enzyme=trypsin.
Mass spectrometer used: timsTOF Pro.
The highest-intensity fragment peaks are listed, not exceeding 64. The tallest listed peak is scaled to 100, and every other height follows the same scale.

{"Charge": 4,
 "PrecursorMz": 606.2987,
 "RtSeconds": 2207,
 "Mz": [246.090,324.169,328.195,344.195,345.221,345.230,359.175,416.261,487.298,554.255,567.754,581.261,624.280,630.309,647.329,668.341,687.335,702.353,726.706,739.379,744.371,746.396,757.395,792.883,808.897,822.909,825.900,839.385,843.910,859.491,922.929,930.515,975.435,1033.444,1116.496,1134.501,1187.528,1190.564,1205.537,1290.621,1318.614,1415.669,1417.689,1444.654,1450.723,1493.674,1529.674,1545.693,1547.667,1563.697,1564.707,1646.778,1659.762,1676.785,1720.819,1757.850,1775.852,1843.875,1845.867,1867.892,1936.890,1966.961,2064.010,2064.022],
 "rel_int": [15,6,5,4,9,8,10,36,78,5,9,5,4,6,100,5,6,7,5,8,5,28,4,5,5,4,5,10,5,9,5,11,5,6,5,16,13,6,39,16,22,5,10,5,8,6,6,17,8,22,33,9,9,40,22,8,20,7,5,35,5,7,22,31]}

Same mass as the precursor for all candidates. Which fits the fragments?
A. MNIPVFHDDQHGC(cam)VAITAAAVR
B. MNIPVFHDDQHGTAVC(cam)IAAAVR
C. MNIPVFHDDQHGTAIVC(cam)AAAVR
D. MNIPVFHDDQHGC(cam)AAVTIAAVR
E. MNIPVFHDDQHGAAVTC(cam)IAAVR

It's C: MNIPVFHDDQHGTAIVC(cam)AAAVR.

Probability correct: 99%
Fragment annotation:
* 246.090 = b2
* 324.169 = y6 2+
* 328.195 = y3-NH3
* 344.195 = PVF internal
* 345.221 = y3
* 359.175 = b3
* 416.261 = y4
* 487.298 = y5
* 630.309 = y6-NH3
* 647.329 = y6
* 746.396 = y7
* 859.491 = y8
* 930.515 = y9
* 1450.723 = y14-H2O
* 1545.693 = b14-H2O
* 1563.697 = b14
* 1564.707 = b14 iso1
* 1659.762 = b15-NH3
* 1676.785 = b15
* 1720.819 = y16
* 1757.850 = b16-H2O
* 1775.852 = b16
* 1867.892 = y17
* 1966.961 = y18
* 2064.010 = y19